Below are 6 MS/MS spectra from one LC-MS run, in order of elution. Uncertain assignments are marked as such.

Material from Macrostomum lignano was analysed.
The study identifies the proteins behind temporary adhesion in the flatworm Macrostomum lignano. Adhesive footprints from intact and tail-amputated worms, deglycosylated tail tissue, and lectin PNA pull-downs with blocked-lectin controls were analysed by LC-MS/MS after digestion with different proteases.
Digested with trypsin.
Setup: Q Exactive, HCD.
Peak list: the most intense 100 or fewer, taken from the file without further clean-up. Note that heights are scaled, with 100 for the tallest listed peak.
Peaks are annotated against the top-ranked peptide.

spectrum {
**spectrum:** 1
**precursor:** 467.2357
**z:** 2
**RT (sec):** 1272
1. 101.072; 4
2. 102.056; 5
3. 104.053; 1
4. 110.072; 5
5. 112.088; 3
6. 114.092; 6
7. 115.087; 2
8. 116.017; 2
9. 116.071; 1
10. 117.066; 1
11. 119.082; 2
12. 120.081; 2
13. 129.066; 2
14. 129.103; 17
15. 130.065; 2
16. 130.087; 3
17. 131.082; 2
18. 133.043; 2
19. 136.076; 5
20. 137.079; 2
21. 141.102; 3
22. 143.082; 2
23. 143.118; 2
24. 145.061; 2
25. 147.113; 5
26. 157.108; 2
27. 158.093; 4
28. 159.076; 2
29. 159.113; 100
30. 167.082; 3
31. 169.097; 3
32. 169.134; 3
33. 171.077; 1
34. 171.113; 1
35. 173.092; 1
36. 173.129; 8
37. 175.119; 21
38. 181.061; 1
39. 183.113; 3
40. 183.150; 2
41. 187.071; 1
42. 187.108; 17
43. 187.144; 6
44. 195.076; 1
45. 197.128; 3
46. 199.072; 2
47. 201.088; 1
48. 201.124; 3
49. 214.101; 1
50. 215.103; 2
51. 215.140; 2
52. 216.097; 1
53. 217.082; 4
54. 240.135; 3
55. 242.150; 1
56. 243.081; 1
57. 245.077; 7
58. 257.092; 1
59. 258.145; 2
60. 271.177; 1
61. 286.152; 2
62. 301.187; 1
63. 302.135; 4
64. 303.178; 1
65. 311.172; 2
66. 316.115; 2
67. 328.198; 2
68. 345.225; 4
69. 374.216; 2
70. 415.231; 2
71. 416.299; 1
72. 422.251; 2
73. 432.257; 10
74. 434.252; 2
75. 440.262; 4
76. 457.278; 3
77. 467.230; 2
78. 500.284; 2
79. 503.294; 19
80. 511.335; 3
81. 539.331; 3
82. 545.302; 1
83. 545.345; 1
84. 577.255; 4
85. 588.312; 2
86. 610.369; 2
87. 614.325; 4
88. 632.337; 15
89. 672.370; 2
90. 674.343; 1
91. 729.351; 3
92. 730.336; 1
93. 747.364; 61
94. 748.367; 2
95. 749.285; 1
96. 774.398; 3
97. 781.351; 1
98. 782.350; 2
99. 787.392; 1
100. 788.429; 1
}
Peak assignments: 102.056 is imm(E), 112.088 is imm(R-NH3), 117.066 is int(SG-CO), 131.082 is int(AS-CO), 143.118 is int(GI-CO), 145.061 is int(SG), 157.108 is y(1)-H2O, 158.093 is y(1)-NH3, 159.076 is int(AS), 159.113 is a(2), 169.097 is b(2)-H2O, 171.113 is int(GI), 173.092 is int(EA-CO), 175.119 is y(1), 187.108 is b(2), 201.088 is int(EA), 215.103 is int(VD), 216.097 is int(ASG), 217.082 is int(DE-CO), 240.135 is int(SGI-H2O), 245.077 is int(DE), 258.145 is int(SGI), 271.177 is y(2)-NH3, 302.135 is b(3), 316.115 is int(DEA), 328.198 is y(3)-NH3, 345.225 is y(3), 415.231 is y(4)-NH3, 432.257 is y(4), 503.294 is y(5), 614.325 is y(6)-H2O, 632.337 is y(6), 729.351 is y(7)-H2O, 730.336 is y(7)-NH3, 747.364 is y(7), 748.367 is y(7) isotope
Sequence: SVDEASGIR
Confidence: probable
Formula: C37H64N12O16

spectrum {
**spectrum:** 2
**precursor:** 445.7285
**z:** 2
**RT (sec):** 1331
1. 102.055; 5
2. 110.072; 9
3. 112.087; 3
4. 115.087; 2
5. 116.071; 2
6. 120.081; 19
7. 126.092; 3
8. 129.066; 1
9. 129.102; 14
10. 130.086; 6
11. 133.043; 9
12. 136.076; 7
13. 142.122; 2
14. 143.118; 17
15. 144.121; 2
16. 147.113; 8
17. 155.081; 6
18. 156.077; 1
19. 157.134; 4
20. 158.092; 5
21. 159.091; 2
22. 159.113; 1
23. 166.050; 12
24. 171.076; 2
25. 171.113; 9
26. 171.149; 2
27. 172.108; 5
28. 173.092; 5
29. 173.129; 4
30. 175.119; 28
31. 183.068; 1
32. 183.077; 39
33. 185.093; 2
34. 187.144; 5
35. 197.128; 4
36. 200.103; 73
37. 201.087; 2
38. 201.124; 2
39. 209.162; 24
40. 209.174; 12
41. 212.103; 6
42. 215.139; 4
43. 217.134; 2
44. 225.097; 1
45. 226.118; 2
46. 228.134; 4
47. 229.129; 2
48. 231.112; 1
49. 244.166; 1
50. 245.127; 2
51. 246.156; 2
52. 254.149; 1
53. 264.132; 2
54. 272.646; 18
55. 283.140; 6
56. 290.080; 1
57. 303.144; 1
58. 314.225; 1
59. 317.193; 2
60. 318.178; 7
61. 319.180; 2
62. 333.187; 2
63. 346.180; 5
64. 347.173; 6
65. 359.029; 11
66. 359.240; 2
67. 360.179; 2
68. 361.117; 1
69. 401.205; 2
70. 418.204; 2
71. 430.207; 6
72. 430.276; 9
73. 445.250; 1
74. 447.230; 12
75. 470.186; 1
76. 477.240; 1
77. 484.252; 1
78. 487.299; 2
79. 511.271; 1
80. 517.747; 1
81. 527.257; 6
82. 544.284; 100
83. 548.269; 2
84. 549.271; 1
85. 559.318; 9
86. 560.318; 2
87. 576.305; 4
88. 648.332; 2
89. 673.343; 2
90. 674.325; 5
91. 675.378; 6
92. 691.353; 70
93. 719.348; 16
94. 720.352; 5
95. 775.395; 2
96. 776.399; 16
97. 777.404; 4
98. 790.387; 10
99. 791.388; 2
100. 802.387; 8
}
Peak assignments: 112.087 is imm(R-NH3), 120.081 is imm(F), 158.092 is y(1)-NH3, 172.108 is a(2), 175.119 is y(1), 183.077 is b(2)-NH3, 200.103 is b(2), 212.103 is int(PN), 245.127 is y(2)-NH3, 264.132 is y(5)-NH3++, 272.646 is y(5)++, 283.140 is int(PNA), 333.187 is y(3), 346.180 is y(6)++, 347.173 is b(3), 401.205 is y(7)-H2O++, 430.207 is y(4)-NH3, 527.257 is y(5)-NH3, 544.284 is y(5), 673.343 is y(6)-H2O, 674.325 is y(6)-NH3, 691.353 is y(6), 802.387 is y(7)-NH3
Sequence: AQFPNASR
Confidence: unlikely

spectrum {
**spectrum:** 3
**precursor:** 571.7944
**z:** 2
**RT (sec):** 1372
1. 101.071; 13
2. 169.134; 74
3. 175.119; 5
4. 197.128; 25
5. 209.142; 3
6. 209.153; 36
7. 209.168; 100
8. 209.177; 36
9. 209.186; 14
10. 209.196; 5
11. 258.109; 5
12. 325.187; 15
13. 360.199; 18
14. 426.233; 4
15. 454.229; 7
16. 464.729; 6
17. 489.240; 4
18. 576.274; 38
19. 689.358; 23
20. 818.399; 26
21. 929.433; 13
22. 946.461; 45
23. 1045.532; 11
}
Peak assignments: no ion series assigned
Sequence: no reliable match

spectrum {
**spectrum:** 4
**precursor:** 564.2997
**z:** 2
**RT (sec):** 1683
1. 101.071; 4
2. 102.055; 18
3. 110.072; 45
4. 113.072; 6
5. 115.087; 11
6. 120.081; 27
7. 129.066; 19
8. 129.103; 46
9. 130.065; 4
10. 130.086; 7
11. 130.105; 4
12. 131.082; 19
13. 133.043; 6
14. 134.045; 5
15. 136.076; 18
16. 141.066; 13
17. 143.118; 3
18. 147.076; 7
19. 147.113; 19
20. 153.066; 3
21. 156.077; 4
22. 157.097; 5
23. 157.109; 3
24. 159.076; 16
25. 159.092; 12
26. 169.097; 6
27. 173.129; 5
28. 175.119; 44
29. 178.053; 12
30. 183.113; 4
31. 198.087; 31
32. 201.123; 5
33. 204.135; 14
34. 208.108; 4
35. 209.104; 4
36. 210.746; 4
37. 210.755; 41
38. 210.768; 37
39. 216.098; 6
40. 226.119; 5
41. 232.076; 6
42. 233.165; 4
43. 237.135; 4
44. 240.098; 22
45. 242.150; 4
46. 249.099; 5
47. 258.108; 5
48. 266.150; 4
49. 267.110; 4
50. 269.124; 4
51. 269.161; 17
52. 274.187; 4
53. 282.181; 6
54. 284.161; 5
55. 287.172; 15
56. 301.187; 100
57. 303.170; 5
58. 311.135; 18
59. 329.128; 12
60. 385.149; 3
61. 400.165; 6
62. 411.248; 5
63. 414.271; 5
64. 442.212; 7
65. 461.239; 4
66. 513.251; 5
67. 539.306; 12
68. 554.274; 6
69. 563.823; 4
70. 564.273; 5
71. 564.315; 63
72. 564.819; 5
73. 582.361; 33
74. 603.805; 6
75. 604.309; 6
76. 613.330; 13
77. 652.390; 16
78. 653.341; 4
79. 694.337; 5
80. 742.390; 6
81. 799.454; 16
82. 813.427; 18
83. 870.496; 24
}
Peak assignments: 129.103 is y(1)-H2O, 130.086 is y(1)-NH3, 130.105 is y(1)-H2O isotope, 131.082 is a(2), 133.043 is imm(C(cam)), 141.066 is b(2)-H2O, 147.113 is y(1), 159.076 is b(2), 198.087 is b(3)-H2O, 204.135 is y(2), 216.098 is b(3), 282.181 is int(PAL), 284.161 is y(3)-NH3, 301.187 is y(3), 329.128 is int(AC(cam)P), 400.165 is int(AC(cam)PA), 414.271 is y(4), 442.212 is int(C(cam)PAL), 582.361 is y(6), 742.390 is y(7), 813.427 is y(8)
Sequence: GTGVAC(cam)PALPGK
Confidence: confident
Formula: C48H82N14O15S

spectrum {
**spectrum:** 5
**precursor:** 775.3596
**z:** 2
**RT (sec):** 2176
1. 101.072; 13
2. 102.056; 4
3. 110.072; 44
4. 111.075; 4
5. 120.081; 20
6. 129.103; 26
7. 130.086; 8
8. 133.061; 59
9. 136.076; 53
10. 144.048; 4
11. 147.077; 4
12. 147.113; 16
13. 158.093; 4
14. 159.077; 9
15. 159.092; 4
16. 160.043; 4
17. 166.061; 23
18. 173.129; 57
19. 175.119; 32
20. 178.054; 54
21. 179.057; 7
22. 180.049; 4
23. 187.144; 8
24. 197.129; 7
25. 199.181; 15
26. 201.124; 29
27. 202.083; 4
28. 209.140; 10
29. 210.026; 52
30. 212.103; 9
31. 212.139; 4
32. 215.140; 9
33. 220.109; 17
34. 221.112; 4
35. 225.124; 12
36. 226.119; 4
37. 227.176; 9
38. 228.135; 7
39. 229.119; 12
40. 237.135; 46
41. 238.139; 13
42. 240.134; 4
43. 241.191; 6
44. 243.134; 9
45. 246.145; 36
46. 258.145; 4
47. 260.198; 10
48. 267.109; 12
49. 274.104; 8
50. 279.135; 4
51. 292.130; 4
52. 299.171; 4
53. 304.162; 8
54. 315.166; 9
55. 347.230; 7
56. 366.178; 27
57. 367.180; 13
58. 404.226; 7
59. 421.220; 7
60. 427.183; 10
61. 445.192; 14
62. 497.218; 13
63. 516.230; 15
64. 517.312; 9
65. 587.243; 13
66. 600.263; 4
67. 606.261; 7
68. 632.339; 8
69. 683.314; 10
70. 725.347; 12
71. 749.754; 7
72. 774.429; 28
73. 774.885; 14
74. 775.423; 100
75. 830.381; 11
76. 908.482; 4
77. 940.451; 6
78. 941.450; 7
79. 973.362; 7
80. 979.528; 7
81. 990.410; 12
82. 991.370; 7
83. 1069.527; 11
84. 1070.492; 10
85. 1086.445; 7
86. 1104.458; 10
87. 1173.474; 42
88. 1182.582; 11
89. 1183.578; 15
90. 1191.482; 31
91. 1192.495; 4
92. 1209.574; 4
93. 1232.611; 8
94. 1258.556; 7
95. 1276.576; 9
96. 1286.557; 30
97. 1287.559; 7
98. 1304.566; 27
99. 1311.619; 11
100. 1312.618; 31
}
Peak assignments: no ion series assigned
Sequence: unknown

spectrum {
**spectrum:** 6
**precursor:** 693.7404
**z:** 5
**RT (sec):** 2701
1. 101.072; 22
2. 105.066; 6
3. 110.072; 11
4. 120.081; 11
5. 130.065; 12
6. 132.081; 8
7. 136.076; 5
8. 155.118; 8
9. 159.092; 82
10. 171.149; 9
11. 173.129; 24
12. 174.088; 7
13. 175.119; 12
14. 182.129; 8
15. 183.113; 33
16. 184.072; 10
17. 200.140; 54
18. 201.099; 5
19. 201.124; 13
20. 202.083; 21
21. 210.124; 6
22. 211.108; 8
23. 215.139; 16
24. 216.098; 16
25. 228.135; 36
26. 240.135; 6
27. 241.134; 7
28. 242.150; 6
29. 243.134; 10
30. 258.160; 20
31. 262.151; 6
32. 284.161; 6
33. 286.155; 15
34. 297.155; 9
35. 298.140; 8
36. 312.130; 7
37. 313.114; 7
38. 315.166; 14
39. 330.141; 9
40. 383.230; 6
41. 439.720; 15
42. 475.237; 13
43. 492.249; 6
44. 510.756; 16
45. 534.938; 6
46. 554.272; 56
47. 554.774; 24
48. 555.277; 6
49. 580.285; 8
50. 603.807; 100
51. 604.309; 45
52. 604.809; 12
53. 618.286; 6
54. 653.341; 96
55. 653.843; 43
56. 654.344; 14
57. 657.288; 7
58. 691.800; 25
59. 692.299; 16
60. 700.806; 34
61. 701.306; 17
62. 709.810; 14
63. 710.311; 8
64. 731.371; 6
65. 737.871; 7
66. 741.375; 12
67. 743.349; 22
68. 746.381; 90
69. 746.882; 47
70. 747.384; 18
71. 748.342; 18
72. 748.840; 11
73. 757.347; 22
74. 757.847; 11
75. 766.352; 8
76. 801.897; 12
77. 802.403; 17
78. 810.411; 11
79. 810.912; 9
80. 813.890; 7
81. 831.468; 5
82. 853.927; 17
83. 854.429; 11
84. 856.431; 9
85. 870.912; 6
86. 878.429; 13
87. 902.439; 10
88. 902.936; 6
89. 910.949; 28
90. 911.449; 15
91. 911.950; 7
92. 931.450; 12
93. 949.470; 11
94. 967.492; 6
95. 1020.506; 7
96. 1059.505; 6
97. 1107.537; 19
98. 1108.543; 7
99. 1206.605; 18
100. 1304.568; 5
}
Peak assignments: no ion series assigned
Sequence: no peptide assigned